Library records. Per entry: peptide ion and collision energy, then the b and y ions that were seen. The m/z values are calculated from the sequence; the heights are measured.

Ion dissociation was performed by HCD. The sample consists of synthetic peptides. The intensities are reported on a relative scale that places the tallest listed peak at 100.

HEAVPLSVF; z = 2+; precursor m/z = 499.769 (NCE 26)
166.086 75 y1
265.155 49 y2
267.109 4 b2
267.637 12 b5++
324.179 6 b6++
338.146 6 b3
352.187 5 y3
367.695 16 b7++
417.229 7 b8++
437.214 79 b4
534.267 2 b5
562.324 8 y5
647.351 34 b6
734.383 100 b7
833.452 49 b8

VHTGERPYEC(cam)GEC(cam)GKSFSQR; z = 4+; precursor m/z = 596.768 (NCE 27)
175.119 1 y1
237.135 37 b2
338.182 4 b3
340.677 1 b6++
390.210 3 y3
485.232 5 y8++
535.257 2 b9++
537.278 4 y4
624.310 11 y5
643.783 6 b11++
658.280 2 y11++
682.963 16 y17+++
716.646 100 y18+++
762.332 3 y19+++
804.333 3 y13++
809.426 2 y7
816.830 2 b14++
852.859 2 y14++

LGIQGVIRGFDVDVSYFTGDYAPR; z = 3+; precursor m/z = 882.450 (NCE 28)
171.113 3 b2
175.119 3 y1
272.172 23 y2
284.197 7 b3
343.209 8 y3
412.255 12 b4
463.722 6 y8++
506.272 31 y4
545.254 3 y9++
568.345 7 b6
578.827 16 b11++
621.299 11 y5
628.362 8 b12++
678.321 68 y6
681.429 4 b7
685.875 71 b13++
735.409 13 b14++
778.925 25 b15++
779.368 83 y7
837.531 5 b8
926.437 100 y8
982.961 6 y17++
984.515 6 b18++
1039.503 10 y18++
1041.620 8 b10
1070.539 6 b20++
1089.500 48 y9
1117.547 28 y20++
1156.647 10 b11
1176.532 58 y10
1181.577 15 y21++
1255.716 8 b12
1266.630 6 y23++
1275.600 11 y11
1370.743 22 b13
1390.627 11 y12
1489.696 5 y13
1556.843 7 b15
1719.906 5 b16

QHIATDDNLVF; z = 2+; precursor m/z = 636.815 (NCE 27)
166.086 24 y1
265.155 32 y2
266.125 4 b2
379.209 7 b3
391.177 3 b7++
448.199 45 b8++
450.246 3 b4
504.741 22 b9++
551.294 3 b5
554.275 3 b10++
666.321 3 b6
781.348 10 b7
895.390 100 b8
1008.474 80 b9
1107.543 6 b10

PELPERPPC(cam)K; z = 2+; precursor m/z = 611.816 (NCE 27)
147.113 5 y1
227.103 74 b2
340.187 47 b3
442.226 7 y7++
458.748 1 b8++
498.768 27 y8++
501.249 8 y4
538.763 3 b9++
563.290 6 y9++
566.282 3 b5
657.350 4 y5
722.383 6 b6
786.393 2 y6
883.445 100 y7
996.530 28 y8
1125.572 7 y9

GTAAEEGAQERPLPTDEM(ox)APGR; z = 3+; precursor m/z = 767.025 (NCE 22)
159.076 13 b2
230.114 9 b3
301.151 21 b4
430.193 19 b5
495.221 47 y9++
550.752 9 b11++
559.236 11 b6
600.290 8 y11++
655.820 20 b13++
678.340 9 y12++
687.294 9 b8
742.862 16 y13++
806.891 29 y14++
842.410 19 y15++
870.920 100 y16++
935.442 74 y17++
989.436 18 y9
999.963 71 y18++
1035.481 37 y19++
1071.000 21 y20++
1199.573 5 y11
1310.634 13 b13

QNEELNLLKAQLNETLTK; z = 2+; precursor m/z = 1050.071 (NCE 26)
147.113 4 y1
243.109 4 b2
248.160 36 y2
361.245 23 y3
372.151 13 b3
462.292 32 y4
501.194 17 b4
591.335 14 y5
614.278 17 b5
705.378 26 y6
728.321 12 b6
799.977 13 y14++
818.462 29 y7
841.405 25 b7
864.499 28 y15++
869.952 10 b15++
926.494 14 b16++
929.020 17 y16++
946.520 35 y8
954.489 29 b8
977.018 28 b17++
986.042 16 y17++
1017.557 100 y9
1082.584 13 b9
1145.652 83 y10
1153.621 21 b10
1258.737 47 y11
1281.680 11 b11
1371.821 22 y12
1394.764 11 b12
1485.864 25 y13
1508.807 3 b13
1598.948 8 y14

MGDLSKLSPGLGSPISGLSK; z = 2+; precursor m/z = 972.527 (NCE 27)
147.113 4 y1
234.145 11 y2
304.096 9 b3
347.229 3 y3
404.250 8 y4
417.180 6 b4
491.282 17 y5
504.212 13 b5
632.307 20 b6
701.419 19 y7
720.925 10 y15++
727.390 18 b15++
745.391 48 b7
764.441 14 y16++
788.451 7 y8
820.983 13 y17++
832.423 70 b8
845.473 19 y9
878.496 4 y18++
899.474 3 b19++
929.476 4 b9
958.557 3 y10
1015.578 9 y11
1099.582 11 b11
1112.631 100 y12
1156.603 2 b12
1199.663 66 y13
1243.635 8 b13
1312.747 34 y14
1440.842 6 y15
1453.772 8 b15
1527.874 5 y16
1540.804 2 b16

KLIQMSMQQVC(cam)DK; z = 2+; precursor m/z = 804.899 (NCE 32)
147.113 25 y1
242.186 23 b2
262.140 33 y2
355.270 41 b3
422.170 100 y3
480.754 4 b8++
483.329 8 b4
521.239 45 y4
544.783 3 b9++
614.369 12 b5
649.297 26 y5
701.401 10 b6
740.852 2 y12++
777.356 20 y6
832.442 13 b7
908.396 25 y7
960.501 16 b8
995.428 71 y8
1088.559 21 b9
1126.469 69 y9
1187.628 13 b10
1254.528 50 y10
1347.658 3 b11
1367.612 46 y11
1462.685 6 b12
1480.696 17 y12

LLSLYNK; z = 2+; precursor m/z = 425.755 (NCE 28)
147.113 25 y1
227.175 21 b2
261.156 15 y2
269.155 3 y4++
314.207 4 b3
424.219 14 y3
537.303 7 y4
624.335 100 y5
704.398 5 b6
737.419 25 y6

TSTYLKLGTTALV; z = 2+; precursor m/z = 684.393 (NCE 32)
118.086 21 y1
189.087 50 b2
231.170 100 y2
290.135 14 b3
302.207 4 y3
453.198 19 b4
533.793 7 b10++
566.282 24 b5
569.311 5 b11++
674.408 6 y7
694.377 11 b6
802.503 36 y8
807.461 22 b7
864.483 10 b8
915.587 29 y9
965.530 11 b9
1066.578 17 b10
1078.651 17 y10
1137.615 51 b11
1179.698 11 y11
1250.699 5 b12

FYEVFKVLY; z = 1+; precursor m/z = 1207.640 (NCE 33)
295.165 3 y2
311.139 52 b2
440.182 100 b3
522.329 12 y4
539.250 38 b4
669.397 3 y5
686.318 10 b5
814.413 5 b6
913.482 23 b7
1026.566 5 b8

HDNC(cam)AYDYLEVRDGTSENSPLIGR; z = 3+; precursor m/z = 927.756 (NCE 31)
175.119 13 y1
253.093 100 b2
367.136 14 b3
527.167 16 b4
555.361 11 y5
598.204 13 b5
642.393 4 y6
701.358 7 y13++
750.892 59 y14++
756.436 13 y7
761.267 8 b6
815.413 12 y15++
826.344 8 b13++
871.955 10 y16++
876.294 22 b7
953.487 80 y17++
1011.000 28 y18++
1013.416 4 b17++
1039.357 10 b8
1092.532 39 y19++
1128.051 27 y20++
1130.580 20 y11
1208.066 20 y21++
1245.607 8 y12
1265.087 73 y22++
1281.484 11 b10
1322.601 79 y23++

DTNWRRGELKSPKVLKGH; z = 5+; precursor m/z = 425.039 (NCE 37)
156.077 100 y1
213.098 47 y2
217.082 5 b2
227.642 1 y4++
260.169 3 y7+++
277.176 2 y5++
341.193 23 y3
389.750 10 y7++
415.207 2 b6++
433.266 4 y8++
448.565 3 b11+++
454.277 18 y4
480.916 2 b12+++
508.239 22 b8++
523.615 2 b13+++
553.346 16 y5
628.828 9 b10++
681.441 6 y6
778.493 2 y7